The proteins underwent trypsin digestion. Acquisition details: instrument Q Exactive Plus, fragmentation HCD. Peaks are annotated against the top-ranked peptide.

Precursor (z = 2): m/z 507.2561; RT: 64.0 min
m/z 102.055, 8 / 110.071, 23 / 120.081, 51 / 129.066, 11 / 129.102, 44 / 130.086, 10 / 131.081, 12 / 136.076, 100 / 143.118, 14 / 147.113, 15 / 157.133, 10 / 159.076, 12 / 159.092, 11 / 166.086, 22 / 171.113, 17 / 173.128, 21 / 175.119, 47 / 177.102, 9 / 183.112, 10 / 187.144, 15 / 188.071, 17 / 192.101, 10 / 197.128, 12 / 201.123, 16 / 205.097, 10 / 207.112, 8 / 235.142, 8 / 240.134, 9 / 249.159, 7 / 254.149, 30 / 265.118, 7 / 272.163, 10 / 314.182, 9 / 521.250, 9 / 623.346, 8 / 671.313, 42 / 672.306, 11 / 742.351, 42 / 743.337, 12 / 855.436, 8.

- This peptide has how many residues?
  Residue count: 9.

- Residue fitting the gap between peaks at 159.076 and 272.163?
  The separation is 113.087, consistent with leucine or isoleucine (L/I) at residue mass 113.084.

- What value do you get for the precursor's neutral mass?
  1012.498 Da, i.e. (m/z − 1.00728) × 2.

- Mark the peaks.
  y_1	175.119
y_5	671.313
y_6	742.351
y_7	855.436
b_2	159.076
b_3	272.163
b_3-H2O	254.149
a_2	131.081
int SL-CO	173.128
int GF-CO	177.102
int SL-H2O	183.112
int SL	201.123
int GF	205.097
imm(E)	102.055
imm(F)	120.081
imm(Y)	136.076

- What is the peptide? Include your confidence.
  * ASLAYGFER (almost certain)

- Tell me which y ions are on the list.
  y1, y5, y6 and y7.